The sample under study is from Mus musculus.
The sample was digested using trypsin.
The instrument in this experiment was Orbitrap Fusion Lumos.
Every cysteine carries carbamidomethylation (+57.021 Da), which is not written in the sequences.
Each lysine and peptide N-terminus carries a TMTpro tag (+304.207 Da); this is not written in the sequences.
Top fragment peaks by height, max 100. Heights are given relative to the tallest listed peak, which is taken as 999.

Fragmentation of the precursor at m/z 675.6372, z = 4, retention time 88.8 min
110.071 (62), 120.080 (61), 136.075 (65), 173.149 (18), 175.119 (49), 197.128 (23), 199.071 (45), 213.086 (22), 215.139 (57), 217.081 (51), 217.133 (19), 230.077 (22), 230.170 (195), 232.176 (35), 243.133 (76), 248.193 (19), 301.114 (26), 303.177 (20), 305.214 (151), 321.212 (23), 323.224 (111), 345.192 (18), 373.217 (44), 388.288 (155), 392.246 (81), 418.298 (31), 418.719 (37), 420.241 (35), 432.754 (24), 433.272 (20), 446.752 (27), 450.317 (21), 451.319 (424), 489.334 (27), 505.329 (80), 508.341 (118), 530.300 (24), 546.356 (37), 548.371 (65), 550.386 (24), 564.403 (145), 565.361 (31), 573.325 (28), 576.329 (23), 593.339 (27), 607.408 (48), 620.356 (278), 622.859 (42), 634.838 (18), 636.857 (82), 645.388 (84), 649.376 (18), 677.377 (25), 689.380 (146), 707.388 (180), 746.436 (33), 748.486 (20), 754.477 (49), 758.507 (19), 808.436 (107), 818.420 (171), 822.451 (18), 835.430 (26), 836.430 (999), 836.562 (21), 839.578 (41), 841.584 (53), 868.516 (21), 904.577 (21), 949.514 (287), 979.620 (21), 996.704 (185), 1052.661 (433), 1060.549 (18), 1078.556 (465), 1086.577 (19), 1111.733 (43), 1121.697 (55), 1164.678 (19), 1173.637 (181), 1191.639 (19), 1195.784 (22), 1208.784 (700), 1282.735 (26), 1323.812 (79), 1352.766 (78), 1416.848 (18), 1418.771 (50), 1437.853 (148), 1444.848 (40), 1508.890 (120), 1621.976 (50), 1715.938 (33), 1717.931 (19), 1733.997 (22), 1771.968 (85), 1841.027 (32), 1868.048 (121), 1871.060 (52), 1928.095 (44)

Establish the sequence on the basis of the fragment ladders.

Since the precursor at m/z 675.6372 has charge 4+, its neutral mass is 2698.520 Da.

The y series goes from the C-terminus, and its starting value is water plus a proton (19.018):
y1 451.319: +432.301 = K(+304.21)
y2 564.403: +113.084 = L/I
y3 996.704: +432.301 = K(+304.21)
y4 1111.733: +115.029 = D
y5 1208.784: +97.051 = P
y6 1323.812: +115.028 = D
y7 1437.853: +114.041 = N
y8 1508.890: +71.037 = A
y9 1621.976: +113.086 = L/I
What remains between the final y ion and the whole peptide (MH+)? 1077.55 = an unread stretch

Reading the b ions from the N-terminus, with a proton (1.007) as the start:
b1 392.246: +391.239 = S with the terminal +304.21
b2 505.329: +113.083 = L/I
b3 620.356: +115.027 = D
b4 707.388: +87.032 = S
b5 836.430: +129.042 = E
b6 949.514: +113.084 = L/I
b7 1078.556: +129.042 = E
b8 1191.639: +113.083 = L/I

Matched to SLDSELEIANDPDKIK, 2698.521 Da calc. The masses do not tell L from I, so that choice is not read from the ladders.

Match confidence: 99%
Explained peaks:
451.319 → y1
564.403 → y2
996.704 → y3
1111.733 → y4
1208.784 → y5
1323.812 → y6
1437.853 → y7
1508.890 → y8
1621.976 → y9
392.246 → b1
505.329 → b2
620.356 → b3
707.388 → b4
836.430 → b5
949.514 → b6
1078.556 → b7
1191.639 → b8
746.436 → y8-17^2+
1733.997 → y10-17
689.380 → b4-18
818.420 → b5-18
1060.549 → b7-18
1173.637 → b8-18
808.436 → a5
199.071 → internal-SE-18
213.086 → internal-DP
215.139 → internal-EL-28
217.081 → internal-SE
230.077 → internal-ND
243.133 → internal-EL
301.114 → internal-AND
645.388 → internal-PDK
305.214 → intact tag